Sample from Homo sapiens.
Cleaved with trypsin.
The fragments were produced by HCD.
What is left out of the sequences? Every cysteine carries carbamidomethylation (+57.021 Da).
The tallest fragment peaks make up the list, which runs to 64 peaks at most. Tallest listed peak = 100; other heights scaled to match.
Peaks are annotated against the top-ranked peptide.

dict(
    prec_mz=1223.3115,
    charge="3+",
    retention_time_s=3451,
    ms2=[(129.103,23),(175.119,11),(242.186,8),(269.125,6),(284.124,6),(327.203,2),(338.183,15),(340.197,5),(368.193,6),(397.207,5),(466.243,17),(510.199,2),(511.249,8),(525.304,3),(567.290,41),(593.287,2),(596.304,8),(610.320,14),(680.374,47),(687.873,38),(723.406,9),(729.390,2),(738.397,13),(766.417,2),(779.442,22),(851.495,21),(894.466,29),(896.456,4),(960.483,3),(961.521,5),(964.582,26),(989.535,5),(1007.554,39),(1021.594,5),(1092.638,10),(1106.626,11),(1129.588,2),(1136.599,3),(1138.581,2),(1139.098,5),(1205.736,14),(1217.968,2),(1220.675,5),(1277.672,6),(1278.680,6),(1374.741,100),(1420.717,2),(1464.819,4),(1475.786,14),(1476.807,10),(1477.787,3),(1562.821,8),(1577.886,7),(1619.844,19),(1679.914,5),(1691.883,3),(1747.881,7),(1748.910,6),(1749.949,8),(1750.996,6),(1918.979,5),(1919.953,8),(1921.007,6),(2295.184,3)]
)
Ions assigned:
y1: 175.119
b2: 242.186
internal-PGN: 269.125
internal-PAD: 284.124
internal-INV: 327.203
y2: 338.183
internal-PGNV: 368.193
internal-PADI: 397.207
y3: 466.243
internal-PADIN: 511.249
b5: 525.304
y4: 567.290
internal-PGNVLD: 596.304
internal-PADINV: 610.320
y5: 680.374
y12^2+: 687.873
y13-H2O^2+: 729.390
y13^2+: 738.397
y6: 779.442
b8: 851.495
y7: 894.466
b9: 964.582
b21^2+: 989.535
y8: 1007.554
b10: 1021.594
b11: 1092.638
y9: 1106.626
b25-NH3^2+: 1139.098
b12: 1205.736
y10: 1220.675
y11: 1277.672
y11 M+1: 1278.680
y12: 1374.741
b15: 1464.819
y13: 1475.786
y14: 1562.821
b16: 1577.886
y15: 1619.844
y17: 1747.881
y19: 1918.979
Suggested sequence: LKPADINVIGALGDSLTAGNGAGSTPGNVLDVLTQYR, 0.98
Elemental formula: C159H263N45O54
Calculated monoisotopic mass: 3666.9217 Da
Precursor mass error: -2.5 ppm
Bonds covered: 27 of 36
Protein match: Phospholipase B1, membrane-associated (PLB1, Q6P1J6)
Position in protein: 386-422
Taxon: Homo sapiens
Measured neutral mass: 3666.913 Da
Order not shown by the fragments: L1-K2, P3-D5, I6-V8, G13-S15, T17-A18, G19-N20